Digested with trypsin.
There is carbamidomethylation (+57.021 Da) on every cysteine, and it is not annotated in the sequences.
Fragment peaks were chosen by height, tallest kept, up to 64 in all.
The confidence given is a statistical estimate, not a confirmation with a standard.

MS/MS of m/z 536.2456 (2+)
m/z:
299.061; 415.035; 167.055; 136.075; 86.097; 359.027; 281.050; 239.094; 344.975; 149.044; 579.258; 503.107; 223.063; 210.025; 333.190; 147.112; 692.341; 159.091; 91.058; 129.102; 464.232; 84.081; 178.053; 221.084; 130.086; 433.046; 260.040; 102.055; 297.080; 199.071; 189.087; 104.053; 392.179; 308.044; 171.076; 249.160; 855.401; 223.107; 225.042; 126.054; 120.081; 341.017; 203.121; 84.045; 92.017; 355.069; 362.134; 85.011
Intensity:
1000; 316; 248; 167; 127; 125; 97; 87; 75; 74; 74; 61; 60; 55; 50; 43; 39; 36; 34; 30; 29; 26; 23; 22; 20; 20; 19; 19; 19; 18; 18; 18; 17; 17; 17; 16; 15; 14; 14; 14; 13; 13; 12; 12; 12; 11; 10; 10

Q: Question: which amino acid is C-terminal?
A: K, lysine.

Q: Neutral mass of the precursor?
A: It comes to 1070.477 Da, via (m/z − 1.00728) × 2.

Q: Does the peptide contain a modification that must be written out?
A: No modification to report.

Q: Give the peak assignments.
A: {"E-H2O immonium": 84.05, "K-NH3 immonium": 84.08, "L/I immonium": 86.10, "a1+": 102.06, "M immonium": 104.05, "y1-H2O+": 129.10, "y1-NH3+": 130.09, "Y immonium": 136.08, "y1+": 147.11, "W immonium": 159.09, "a2+": 189.09, "b2-H2O+": 199.07, "y2+": 333.19, "b3-H2O+": 362.13, "int YLD": 392.18, "y3+": 464.23, "y4+": 579.26, "y5+": 692.34, "y6+": 855.40}

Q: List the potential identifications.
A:
1. ESYLDMWK (99%)

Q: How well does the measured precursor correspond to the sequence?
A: Using the theoretical m/z of 536.2444, one obtains an error of +2.2 ppm.

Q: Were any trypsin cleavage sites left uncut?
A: None were missed.